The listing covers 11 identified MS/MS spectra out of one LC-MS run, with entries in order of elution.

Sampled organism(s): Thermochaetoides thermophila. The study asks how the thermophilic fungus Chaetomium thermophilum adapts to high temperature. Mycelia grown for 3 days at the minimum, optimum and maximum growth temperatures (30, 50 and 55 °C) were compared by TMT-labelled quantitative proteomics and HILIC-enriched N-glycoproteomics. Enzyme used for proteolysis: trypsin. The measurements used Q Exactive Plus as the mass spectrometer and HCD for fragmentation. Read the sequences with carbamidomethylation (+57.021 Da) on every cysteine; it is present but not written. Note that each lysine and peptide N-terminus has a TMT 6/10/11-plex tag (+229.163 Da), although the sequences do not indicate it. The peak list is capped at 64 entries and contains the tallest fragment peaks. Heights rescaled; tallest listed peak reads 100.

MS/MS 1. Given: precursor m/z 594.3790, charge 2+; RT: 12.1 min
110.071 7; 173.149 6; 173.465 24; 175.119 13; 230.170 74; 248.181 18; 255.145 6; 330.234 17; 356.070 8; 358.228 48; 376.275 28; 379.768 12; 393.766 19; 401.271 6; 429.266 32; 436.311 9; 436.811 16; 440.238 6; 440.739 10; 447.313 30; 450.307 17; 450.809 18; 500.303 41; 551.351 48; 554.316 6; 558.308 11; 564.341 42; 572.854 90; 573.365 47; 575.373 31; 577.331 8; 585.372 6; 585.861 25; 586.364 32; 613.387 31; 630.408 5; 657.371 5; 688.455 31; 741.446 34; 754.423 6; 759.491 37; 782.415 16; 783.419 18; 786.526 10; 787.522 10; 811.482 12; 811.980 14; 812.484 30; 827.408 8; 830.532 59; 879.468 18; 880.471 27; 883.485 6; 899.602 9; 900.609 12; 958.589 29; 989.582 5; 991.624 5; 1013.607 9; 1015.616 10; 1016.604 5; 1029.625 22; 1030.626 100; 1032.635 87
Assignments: 376.28 [y1]; 447.31 [y2]; 575.37 [y3]; 688.46 [y4]; 759.49 [y5]; 830.53 [y6]; 358.23 [b1]; 429.27 [b2]; 500.30 [b3]; 613.39 [b4]; 741.45 [b5]; 812.48 [b6]; 330.23 [a1]; 401.27 [a2]; 585.37 [parent-H2O²⁺]; 585.86 [parent-NH3²⁺]; 230.17 [cleaved tag]; 586.36 [parent-NH3²⁺ M+1]
Candidate peptides:
- QAALQAK, probability 99%
Further peaks fit a co-eluting peptide: KGAALPPSTGPAPR, 3+, precursor 593.36. Ions: 175.12 [y1]; 782.42 [y8]; 786.53 [b4]; 879.47 [y9]; 899.60 [b5]

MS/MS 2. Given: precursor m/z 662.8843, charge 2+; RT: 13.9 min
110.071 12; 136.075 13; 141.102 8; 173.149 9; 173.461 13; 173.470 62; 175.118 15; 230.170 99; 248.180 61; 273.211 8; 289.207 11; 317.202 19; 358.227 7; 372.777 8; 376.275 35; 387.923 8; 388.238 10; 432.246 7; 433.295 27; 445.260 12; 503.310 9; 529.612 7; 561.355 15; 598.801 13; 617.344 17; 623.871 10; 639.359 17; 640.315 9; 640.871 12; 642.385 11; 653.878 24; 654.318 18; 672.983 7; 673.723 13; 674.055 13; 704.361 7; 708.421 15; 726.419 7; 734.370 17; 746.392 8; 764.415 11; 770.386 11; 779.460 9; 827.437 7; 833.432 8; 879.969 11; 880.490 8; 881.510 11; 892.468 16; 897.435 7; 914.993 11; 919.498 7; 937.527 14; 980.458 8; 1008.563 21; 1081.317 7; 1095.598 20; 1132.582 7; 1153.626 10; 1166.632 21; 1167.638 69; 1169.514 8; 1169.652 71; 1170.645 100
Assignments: 376.28 [y1]; 433.30 [y2]; 561.36 [y3]; 708.42 [y4]; 779.46 [y5]; 937.53 [y7]; 1008.56 [y8]; 317.20 [b1]; 388.24 [b2]; 445.26 [b3]; 617.34 [b5]; 764.42 [b6]; 892.47 [b7]; 432.25 [y6-NH3²⁺]; 289.21 [a1]; 653.88 [parent-H2O²⁺]; 230.17 [cleaved tag]
Candidate peptides:
- SAGTAFQGK, probability 99%

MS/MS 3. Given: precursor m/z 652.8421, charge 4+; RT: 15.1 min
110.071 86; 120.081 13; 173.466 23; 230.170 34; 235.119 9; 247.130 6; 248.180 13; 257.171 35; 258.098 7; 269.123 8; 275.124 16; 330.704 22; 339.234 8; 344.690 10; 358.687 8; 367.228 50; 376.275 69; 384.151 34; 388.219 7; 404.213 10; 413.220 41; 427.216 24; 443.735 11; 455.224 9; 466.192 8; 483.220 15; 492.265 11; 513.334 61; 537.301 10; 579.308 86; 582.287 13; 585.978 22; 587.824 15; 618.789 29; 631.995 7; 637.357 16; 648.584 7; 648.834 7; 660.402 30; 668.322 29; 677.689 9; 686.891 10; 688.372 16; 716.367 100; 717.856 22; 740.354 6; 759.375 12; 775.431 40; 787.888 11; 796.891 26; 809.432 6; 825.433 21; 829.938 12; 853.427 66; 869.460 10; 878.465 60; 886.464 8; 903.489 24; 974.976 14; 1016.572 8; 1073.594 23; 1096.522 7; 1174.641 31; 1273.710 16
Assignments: 376.28 [y1]; 513.33 [y2]; 257.17 [y2²⁺]; 660.40 [y3]; 330.70 [y3²⁺]; 775.43 [y4]; 388.22 [y4²⁺]; 903.49 [y5]; 1016.57 [y6]; 1073.59 [y7]; 537.30 [y7²⁺]; 1174.64 [y8]; 587.82 [y8²⁺]; 1273.71 [y9]; 637.36 [y9²⁺]; 686.89 [y10²⁺]; 829.94 [y13²⁺]; 878.47 [y14²⁺]; 585.98 [y14³⁺]; 367.23 [b1]; 579.31 [b3]; 716.37 [b4]; 358.69 [b4²⁺]; 853.43 [b5]; 427.22 [b5²⁺]; 618.79 [b9²⁺]; 668.32 [b10²⁺]; 717.86 [b11²⁺]; 796.89 [b13²⁺]; 974.98 [b16²⁺]; 886.46 [y5-NH3]; 443.74 [y5-NH3²⁺]; 869.46 [y14-H2O²⁺]; 759.38 [b12-H2O²⁺]; 787.89 [b13-H2O²⁺]; 339.23 [a1]; 688.37 [a4]; 825.43 [a5]; 648.58 [parent-NH3⁴⁺]; 235.12 [internal-HP]; 247.13 [internal-HH-CO]; 269.12 [internal-PGN]; 275.12 [internal-HH]; 384.15 [internal-PGND]; 483.22 [internal-PGNDV]; 582.29 [internal-PGNDVV]; 110.07 [Imm-H]; 120.08 [Imm-F]; 230.17 [cleaved tag]; 648.83 [parent-NH3⁴⁺ M+1]
Candidate peptides:
- HPDHHPGNDVVTGLQDFHK, probability 99%

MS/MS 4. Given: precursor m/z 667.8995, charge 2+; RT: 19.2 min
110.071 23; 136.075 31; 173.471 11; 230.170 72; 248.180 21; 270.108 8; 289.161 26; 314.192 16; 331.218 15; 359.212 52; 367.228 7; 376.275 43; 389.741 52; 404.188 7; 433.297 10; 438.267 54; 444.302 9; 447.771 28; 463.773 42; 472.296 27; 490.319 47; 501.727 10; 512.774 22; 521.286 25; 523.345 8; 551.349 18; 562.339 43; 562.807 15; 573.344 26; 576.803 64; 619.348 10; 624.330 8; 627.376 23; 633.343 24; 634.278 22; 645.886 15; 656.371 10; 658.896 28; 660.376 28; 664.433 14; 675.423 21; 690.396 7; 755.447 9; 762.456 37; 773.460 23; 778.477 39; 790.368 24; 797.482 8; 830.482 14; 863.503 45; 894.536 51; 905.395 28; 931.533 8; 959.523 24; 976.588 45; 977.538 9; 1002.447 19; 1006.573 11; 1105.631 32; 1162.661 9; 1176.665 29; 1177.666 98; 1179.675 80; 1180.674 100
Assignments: 376.28 [y1]; 562.34 [y3]; 675.42 [y4]; 762.46 [y5]; 863.50 [y6]; 976.59 [y7]; 359.21 [b1]; 472.30 [b2]; 573.34 [b3]; 660.38 [b4]; 773.46 [b5]; 830.48 [b6]; 959.52 [b7]; 755.45 [b5-H2O]; 331.22 [a1]; 444.30 [a2]; 931.53 [a7]; 658.90 [parent-H2O²⁺]; 230.17 [cleaved tag]
Candidate peptides:
- ELTSLGEK, probability 99%
Further peaks fit a co-eluting peptide: AHLLNPMVPGLHGGK, 3+, precursor 667.06. Ions: 433.30 [y2]; 438.27 [b2]; 490.32 [y3]; 551.35 [b3]; 627.38 [y4]; 664.43 [b4]; 778.48 [b5]; 797.48 [y6]; 894.54 [y7]; 1006.57 [b7]; 1105.63 [b8]

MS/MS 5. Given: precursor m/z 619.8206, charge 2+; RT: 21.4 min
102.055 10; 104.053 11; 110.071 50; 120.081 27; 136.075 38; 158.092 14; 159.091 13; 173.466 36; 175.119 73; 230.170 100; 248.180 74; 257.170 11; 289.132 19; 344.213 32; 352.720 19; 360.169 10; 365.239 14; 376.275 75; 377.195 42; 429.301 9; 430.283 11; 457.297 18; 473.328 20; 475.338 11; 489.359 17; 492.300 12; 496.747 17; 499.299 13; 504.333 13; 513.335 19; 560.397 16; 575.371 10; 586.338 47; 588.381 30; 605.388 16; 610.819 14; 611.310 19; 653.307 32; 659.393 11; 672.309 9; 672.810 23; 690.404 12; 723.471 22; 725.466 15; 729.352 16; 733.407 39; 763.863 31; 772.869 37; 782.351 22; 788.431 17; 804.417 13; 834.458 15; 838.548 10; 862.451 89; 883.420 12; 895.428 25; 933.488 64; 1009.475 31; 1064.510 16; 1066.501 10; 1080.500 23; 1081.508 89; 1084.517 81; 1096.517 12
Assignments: 175.12 [y1]; 377.20 [y3]; 653.31 [y5]; 782.35 [y6]; 895.43 [y7]; 344.21 [b1]; 457.30 [b2]; 586.34 [b3]; 733.41 [b4]; 862.45 [b5]; 933.49 [b6]; 158.09 [y1-NH3]; 289.13 [y2-NH3]; 360.17 [y3-NH3]; 429.30 [a2]; 834.46 [a5]; 610.82 [parent-H2O²⁺]; 611.31 [parent-NH3²⁺]; 102.06 [Imm-E]; 104.05 [Imm-M]; 120.08 [Imm-F]; 230.17 [cleaved tag]
Candidate peptides:
- NIEFEAMR, probability 99%

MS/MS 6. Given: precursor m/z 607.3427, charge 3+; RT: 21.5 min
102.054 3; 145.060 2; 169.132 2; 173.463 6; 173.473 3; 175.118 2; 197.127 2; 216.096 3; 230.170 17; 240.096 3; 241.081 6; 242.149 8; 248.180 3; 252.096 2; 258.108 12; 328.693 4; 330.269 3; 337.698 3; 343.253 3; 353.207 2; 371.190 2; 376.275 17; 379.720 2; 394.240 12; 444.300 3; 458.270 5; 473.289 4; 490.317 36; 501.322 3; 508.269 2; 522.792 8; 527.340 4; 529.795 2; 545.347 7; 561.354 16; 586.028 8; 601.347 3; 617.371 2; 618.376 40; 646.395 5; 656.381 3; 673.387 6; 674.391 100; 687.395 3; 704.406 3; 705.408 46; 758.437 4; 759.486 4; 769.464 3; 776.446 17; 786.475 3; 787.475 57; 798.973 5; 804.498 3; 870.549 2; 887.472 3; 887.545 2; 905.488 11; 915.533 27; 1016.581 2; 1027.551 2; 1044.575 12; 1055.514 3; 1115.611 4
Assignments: 376.28 [y1]; 490.32 [y2]; 561.35 [y3]; 618.38 [y4]; 705.41 [y5]; 353.21 [y5²⁺]; 776.45 [y6]; 905.49 [y7]; 343.25 [b1]; 444.30 [b2]; 545.35 [b3]; 674.39 [b4]; 787.48 [b5]; 915.53 [b6]; 1044.58 [b7]; 1115.61 [b8]; 473.29 [y2-NH3]; 687.40 [y5-H2O]; 758.44 [y6-H2O]; 379.72 [y6-H2O²⁺]; 887.47 [y7-H2O]; 508.27 [y8-H2O²⁺]; 527.34 [b3-H2O]; 656.38 [b4-H2O]; 769.46 [b5-H2O]; 1027.55 [b7-NH3]; 646.40 [a4]; 1016.58 [a7]; 145.06 [internal-SG]; 216.10 [internal-ASG]; 240.10 [internal-QE-H2O]; 242.15 [internal-LQ]; 258.11 [internal-QE]; 371.19 [internal-ELQ]; 102.05 [Imm-E]; 230.17 [cleaved tag]
Candidate peptides:
- LTTELQEASGANK, probability 99%

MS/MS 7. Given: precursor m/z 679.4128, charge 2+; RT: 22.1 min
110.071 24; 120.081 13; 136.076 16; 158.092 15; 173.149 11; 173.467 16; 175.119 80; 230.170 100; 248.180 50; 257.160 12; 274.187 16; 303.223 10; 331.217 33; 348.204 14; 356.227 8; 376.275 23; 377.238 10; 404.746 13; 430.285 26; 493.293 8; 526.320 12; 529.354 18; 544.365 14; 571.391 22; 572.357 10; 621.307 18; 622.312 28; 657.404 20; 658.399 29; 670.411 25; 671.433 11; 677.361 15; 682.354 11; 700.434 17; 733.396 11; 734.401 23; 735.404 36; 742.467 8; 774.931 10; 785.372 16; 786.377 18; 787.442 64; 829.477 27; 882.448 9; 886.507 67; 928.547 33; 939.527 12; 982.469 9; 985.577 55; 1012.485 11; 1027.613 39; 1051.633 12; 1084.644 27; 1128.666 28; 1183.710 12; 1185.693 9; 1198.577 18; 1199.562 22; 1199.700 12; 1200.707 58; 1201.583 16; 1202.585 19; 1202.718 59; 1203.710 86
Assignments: 175.12 [y1]; 274.19 [y2]; 571.39 [y5]; 700.43 [y6]; 829.48 [y7]; 928.55 [y8]; 1027.61 [y9]; 331.22 [b1]; 430.29 [b2]; 529.35 [b3]; 658.40 [b4]; 787.44 [b5]; 886.51 [b6]; 985.58 [b7]; 1084.64 [b8]; 1183.71 [b9]; 158.09 [y1-NH3]; 257.16 [y2-NH3]; 356.23 [y3-NH3]; 303.22 [a1]; 670.41 [parent-H2O²⁺]; 230.17 [cleaved tag]
Candidate peptides:
- TVVEEVVVVR, probability 99%

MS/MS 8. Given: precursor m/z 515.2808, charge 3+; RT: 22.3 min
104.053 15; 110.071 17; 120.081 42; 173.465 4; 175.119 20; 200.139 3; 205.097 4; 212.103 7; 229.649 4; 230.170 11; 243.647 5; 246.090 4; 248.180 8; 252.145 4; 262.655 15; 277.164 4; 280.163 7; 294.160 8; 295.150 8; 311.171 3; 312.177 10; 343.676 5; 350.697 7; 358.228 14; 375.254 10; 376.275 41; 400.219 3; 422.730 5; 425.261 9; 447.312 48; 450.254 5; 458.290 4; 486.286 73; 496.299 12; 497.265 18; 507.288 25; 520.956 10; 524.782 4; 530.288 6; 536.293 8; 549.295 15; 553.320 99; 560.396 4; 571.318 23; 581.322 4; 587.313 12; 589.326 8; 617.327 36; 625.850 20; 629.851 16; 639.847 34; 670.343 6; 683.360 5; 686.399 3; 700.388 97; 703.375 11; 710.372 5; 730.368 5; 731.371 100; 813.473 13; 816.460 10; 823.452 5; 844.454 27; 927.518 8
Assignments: 175.12 [y1]; 312.18 [y2]; 425.26 [y3]; 496.30 [y4]; 553.32 [y5]; 277.16 [y5²⁺]; 700.39 [y6]; 350.70 [y6²⁺]; 813.47 [y7]; 927.52 [y8]; 358.23 [b1]; 486.29 [b2]; 617.33 [b3]; 731.37 [b4]; 844.45 [b5]; 295.15 [y2-NH3]; 536.29 [y5-NH3]; 683.36 [y6-NH3]; 458.29 [a2]; 703.38 [a4]; 816.46 [a5]; 205.10 [internal-FG]; 246.09 [internal-MN]; 104.05 [Imm-M]; 110.07 [Imm-H]; 120.08 [Imm-F]; 230.17 [cleaved tag]
Candidate peptides:
- QQMNIFGAIHR, probability 99%

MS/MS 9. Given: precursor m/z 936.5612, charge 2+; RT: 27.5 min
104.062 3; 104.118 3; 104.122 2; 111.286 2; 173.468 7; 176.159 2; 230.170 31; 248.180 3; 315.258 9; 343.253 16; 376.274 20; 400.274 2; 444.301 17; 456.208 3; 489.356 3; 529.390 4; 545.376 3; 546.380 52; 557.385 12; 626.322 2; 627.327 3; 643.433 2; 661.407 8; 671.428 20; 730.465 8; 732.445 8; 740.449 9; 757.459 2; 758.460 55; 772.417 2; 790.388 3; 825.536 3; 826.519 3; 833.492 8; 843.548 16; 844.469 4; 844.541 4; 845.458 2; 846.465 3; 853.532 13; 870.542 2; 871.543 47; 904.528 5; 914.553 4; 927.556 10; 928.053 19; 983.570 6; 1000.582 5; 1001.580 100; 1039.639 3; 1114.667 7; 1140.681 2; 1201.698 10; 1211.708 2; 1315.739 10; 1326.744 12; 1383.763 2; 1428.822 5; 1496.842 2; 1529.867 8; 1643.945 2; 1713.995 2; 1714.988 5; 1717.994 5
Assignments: 376.27 [y1]; 489.36 [y2]; 546.38 [y3]; 661.41 [y4]; 732.45 [y5]; 833.49 [y6]; 904.53 [y7]; 1001.58 [y8]; 1114.67 [y9]; 1201.70 [y10]; 1315.74 [y11]; 1428.82 [y12]; 1529.87 [y13]; 343.25 [b1]; 444.30 [b2]; 557.39 [b3]; 671.43 [b4]; 758.46 [b5]; 871.54 [b6]; 1039.64 [b8]; 1140.68 [b9]; 1211.71 [b10]; 1326.74 [b11]; 1383.76 [b12]; 1496.84 [b13]; 983.57 [y8-H2O]; 740.45 [b5-H2O]; 853.53 [b6-H2O]; 315.26 [a1]; 529.39 [a3]; 643.43 [a4]; 730.47 [a5]; 843.55 [a6]; 927.56 [parent-H2O²⁺]; 928.05 [parent-NH3²⁺]; 456.21 [internal-PATAD]; 230.17 [cleaved tag]
Candidate peptides:
- LTLNSIPATADGLK, probability 99%

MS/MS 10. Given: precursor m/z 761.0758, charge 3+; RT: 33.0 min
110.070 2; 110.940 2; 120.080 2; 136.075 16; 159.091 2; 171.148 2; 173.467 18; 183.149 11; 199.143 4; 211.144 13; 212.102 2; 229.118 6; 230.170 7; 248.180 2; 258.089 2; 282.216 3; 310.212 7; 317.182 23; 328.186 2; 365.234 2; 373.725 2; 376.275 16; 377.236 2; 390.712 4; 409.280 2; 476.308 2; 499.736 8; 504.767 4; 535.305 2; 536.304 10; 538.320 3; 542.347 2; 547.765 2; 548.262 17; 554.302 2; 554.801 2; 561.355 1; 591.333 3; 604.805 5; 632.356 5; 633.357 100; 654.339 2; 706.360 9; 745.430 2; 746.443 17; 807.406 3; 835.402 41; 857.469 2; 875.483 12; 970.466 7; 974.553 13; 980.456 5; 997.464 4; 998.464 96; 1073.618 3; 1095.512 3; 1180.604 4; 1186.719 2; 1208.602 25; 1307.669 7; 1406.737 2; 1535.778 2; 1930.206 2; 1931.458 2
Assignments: 376.28 [y1]; 536.30 [y2]; 633.36 [y3]; 317.18 [y3²⁺]; 746.44 [y4]; 373.73 [y4²⁺]; 875.48 [y5]; 974.55 [y6]; 1073.62 [y7]; 377.24 [b1]; 476.31 [b2]; 591.33 [b3]; 706.36 [b4]; 835.40 [b5]; 998.46 [b6]; 1095.51 [b7]; 1208.60 [b8]; 1307.67 [b9]; 1406.74 [b10]; 1535.78 [b11]; 857.47 [y5-H2O]; 980.46 [b6-H2O]; 807.41 [a5]; 970.47 [a6]; 1180.60 [a8]; 171.15 [internal-VV-CO]; 183.15 [internal-PL-CO]; 199.14 [internal-VV]; 211.14 [internal-PL]; 229.12 [internal-VE]; 258.09 [internal-PC]; 310.21 [internal-PLV]; 328.19 [internal-VVE]; 409.28 [internal-PLVV]; 538.32 [internal-PLVVE]; 120.08 [Imm-F]; 136.08 [Imm-Y]; 230.17 [cleaved tag]
Candidate peptides:
- FVDDEYPLVVELPCK, probability 99%

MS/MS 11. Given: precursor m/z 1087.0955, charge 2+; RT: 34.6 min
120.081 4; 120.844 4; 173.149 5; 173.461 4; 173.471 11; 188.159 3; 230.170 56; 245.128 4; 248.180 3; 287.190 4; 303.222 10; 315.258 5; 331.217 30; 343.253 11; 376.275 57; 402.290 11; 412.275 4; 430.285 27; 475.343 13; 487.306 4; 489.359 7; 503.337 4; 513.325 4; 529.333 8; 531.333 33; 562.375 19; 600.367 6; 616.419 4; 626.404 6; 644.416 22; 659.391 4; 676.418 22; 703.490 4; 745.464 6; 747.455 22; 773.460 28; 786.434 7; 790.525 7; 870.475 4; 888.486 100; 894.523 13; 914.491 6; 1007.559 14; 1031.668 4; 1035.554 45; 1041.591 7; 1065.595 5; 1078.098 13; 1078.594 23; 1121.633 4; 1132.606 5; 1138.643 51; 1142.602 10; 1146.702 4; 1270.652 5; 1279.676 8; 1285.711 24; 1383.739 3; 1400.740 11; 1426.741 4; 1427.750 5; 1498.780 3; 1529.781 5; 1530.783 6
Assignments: 376.28 [y1]; 475.34 [y2]; 562.38 [y3]; 676.42 [y4]; 747.46 [y5]; 894.52 [y6]; 1041.59 [y7]; 1138.64 [y8]; 1285.71 [y9]; 1400.74 [y10]; 1529.78 [y11]; 331.22 [b1]; 430.29 [b2]; 531.33 [b3]; 644.42 [b4]; 773.46 [b5]; 888.49 [b6]; 1035.55 [b7]; 1132.61 [b8]; 1279.68 [b9]; 1426.74 [b10]; 659.39 [y4-NH3]; 412.28 [b2-H2O]; 513.33 [b3-H2O]; 626.40 [b4-H2O]; 870.48 [b6-H2O]; 303.22 [a1]; 402.29 [a2]; 503.34 [a3]; 616.42 [a4]; 745.46 [a5]; 1007.56 [a7]; 1078.10 [parent-H2O²⁺]; 1078.59 [parent-NH3²⁺]; 245.13 [internal-FP]; 120.08 [Imm-F]; 230.17 [cleaved tag]; 1427.75 [b10 M+1]; 1530.78 [y11 M+1]
Candidate peptides:
- TVTLEDFPFFANSVK, probability 99%